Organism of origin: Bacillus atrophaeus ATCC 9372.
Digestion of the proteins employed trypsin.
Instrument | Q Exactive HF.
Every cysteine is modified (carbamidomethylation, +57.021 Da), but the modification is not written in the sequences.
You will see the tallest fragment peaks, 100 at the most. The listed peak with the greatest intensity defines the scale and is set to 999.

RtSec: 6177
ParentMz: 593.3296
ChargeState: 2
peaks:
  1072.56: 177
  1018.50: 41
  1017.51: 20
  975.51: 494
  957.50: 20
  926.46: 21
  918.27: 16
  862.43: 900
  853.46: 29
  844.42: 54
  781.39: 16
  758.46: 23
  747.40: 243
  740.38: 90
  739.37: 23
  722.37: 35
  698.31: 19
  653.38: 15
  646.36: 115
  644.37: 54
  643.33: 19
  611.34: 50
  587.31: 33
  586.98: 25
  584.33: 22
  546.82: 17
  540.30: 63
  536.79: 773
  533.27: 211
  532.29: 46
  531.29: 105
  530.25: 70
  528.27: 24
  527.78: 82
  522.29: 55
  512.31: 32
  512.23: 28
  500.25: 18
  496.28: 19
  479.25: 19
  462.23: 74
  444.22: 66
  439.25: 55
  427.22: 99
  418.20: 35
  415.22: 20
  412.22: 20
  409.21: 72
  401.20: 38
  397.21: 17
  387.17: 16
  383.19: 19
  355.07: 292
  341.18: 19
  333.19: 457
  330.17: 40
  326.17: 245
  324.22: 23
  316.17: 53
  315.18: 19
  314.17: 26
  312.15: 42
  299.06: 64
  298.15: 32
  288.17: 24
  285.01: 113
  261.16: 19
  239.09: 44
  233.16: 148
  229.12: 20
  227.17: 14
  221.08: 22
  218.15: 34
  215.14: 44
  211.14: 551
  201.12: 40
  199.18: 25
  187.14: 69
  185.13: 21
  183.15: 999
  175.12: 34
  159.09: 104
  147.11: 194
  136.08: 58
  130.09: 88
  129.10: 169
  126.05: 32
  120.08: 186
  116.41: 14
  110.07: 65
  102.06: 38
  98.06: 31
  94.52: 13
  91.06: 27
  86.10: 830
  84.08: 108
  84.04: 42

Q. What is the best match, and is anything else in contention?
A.
1. LPIDTIAEWK - firm, 99%

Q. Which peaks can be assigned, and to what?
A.
84.04 imm E-H2O
84.08 imm K-NH3
86.10 imm L/I
102.06 imm E
129.10 y1-H2O
130.09 y1-NH3
147.11 y1
159.09 imm W
183.15 a2
185.13 IA internal
187.14 TI-CO internal
201.12 ID-CO internal
211.14 b2
215.14 TI internal
229.12 ID internal
312.15 IDT-H2O internal
314.17 IAE internal
315.18 y2-H2O
316.17 y2-NH3
324.22 b3
326.17 PID internal
330.17 IDT internal
333.19 y2
387.17 AEW internal
401.20 DTIA internal
415.22 TIAE internal
427.22 PIDT internal
439.25 b4
444.22 y3-H2O
462.23 y3
479.25 y8-H2O++
500.25 IAEW internal
512.31 a5
522.29 b5-H2O
527.78 y9-H2O++
528.27 y9-NH3++
533.27 y4
536.79 y9++
540.30 b5
611.34 PIDTIA internal
646.36 y5
747.40 y6
844.42 y7-H2O
853.46 b8
862.43 y7
957.50 y8-H2O
975.51 y8
1072.56 y9

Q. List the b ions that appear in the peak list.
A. b2, b3, b4, b5 and b8.

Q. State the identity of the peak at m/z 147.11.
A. The m/z 147.11 peak is y1, meaning the last residue (K), charge 1+.